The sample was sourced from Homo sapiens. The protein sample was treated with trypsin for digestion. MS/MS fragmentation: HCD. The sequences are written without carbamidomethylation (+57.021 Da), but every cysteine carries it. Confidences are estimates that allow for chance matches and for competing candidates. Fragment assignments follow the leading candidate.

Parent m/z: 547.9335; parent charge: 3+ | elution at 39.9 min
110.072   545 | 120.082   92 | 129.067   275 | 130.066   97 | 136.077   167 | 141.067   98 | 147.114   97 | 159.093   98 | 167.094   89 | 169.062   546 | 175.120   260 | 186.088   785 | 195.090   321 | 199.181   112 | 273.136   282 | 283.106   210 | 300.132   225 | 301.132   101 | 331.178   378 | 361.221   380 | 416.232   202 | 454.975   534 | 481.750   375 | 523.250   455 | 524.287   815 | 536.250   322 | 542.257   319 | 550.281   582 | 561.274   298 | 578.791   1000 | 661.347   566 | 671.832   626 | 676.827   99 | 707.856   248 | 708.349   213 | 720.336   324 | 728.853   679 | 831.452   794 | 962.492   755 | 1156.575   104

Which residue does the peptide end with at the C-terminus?
Arginine (R)

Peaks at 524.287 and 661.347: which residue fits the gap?
With a residue mass of 137.059, histidine (H) matches the gap of 137.060.

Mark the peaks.
y1 +R = 175.120, y3 +SV = 361.221, y4 +Y = 524.287, y5 +H = 661.347, y5++ = 331.178, y7 +GL = 831.452, y7++ = 416.232, y8 +M = 962.492, y8++ = 481.750, y9++ +H = 550.281, y10 +G = 1156.575, y10++ = 578.791, y11++ +W = 671.832, y12++ +N = 728.853, b2 +GQ = 186.088, b3 +N = 300.132, y12-NH3++ = 720.336, b2-NH3 = 169.062, b3-NH3 = 283.106, prec-NH3+++ = 542.257, internal GH-CO = 167.094, internal GH = 195.090, internal NW-CO = 273.136, internal NW = 301.132, Imm-H = 110.072, Imm-Y = 136.077, Imm-W = 159.093

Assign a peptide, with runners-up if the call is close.
#1 GQNWGHMGLHYSVR (confidence 99%)

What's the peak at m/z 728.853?
m/z 728.853: y12++, the last 12 residues (NWGHMGLHYSVR), charge 2+.